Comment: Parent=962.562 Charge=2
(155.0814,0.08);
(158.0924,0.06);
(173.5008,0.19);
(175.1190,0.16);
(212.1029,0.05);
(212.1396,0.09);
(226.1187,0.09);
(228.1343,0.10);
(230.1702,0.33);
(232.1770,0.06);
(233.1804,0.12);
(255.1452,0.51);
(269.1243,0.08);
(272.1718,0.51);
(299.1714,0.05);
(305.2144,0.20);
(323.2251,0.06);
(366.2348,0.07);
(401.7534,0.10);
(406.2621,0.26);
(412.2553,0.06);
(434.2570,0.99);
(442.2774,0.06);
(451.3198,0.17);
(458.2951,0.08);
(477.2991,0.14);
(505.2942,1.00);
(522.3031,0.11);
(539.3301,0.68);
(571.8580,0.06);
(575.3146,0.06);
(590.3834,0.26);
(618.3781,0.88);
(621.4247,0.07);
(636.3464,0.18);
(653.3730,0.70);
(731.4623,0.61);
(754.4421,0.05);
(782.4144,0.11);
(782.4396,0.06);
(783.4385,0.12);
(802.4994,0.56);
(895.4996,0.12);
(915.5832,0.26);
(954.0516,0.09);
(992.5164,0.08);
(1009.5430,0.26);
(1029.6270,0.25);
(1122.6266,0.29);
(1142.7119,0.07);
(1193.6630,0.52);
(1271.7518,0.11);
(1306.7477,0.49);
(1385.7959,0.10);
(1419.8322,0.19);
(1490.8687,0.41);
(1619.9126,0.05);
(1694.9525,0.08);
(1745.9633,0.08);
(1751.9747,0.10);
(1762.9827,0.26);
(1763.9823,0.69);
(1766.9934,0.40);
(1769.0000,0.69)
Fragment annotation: 155.0814 is internal-PG, 158.0924 is y1-NH3, 175.1190 is y1, 212.1029 is internal-NP, 228.1343 is internal-LN, 255.1452 is y2-NH3, 269.1243 is internal-NPG, 272.1718 is y2, 299.1714 is internal-ALN, 305.2144 is intact tag, 406.2621 is a1, 412.2553 is internal-LALN, 434.2570 is b1, 442.2774 is y4, 477.2991 is a2, 505.2942 is b2, 522.3031 is y5-NH3, 539.3301 is y5, 590.3834 is a3, 618.3781 is b3, 636.3464 is y6-NH3, 653.3730 is y6, 731.4623 is b4, 782.4144 is y7, 802.4994 is b5, 895.4996 is y8, 915.5832 is b6, 954.0516 is precursor-NH3++, 992.5164 is y9-NH3, 1009.5430 is y9, 1029.6270 is b7, 1122.6266 is y10, 1142.7119 is b8, 1193.6630 is y11, 1271.7518 is b9, 1306.7477 is y12, 1385.7959 is b10, 1419.8322 is y13, 1490.8687 is y14
Candidate: (tmtpro)-EAILALNIENPGIPR
Assignment confidence: 99%
Explained intensity: 74%
From protein: Semaphorin-4A (Sema4a, A6J676)
Location: 84-98
Protein's organism: Rattus norvegicus
Residues whose order the peaks leave open: G12-I13

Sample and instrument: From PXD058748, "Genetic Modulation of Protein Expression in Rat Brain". Sample from Rattus norvegicus. Sample conditions: material: whole brain. The digestion used trypsin. MS2 spectra: HCD, acquired on Orbitrap Fusion.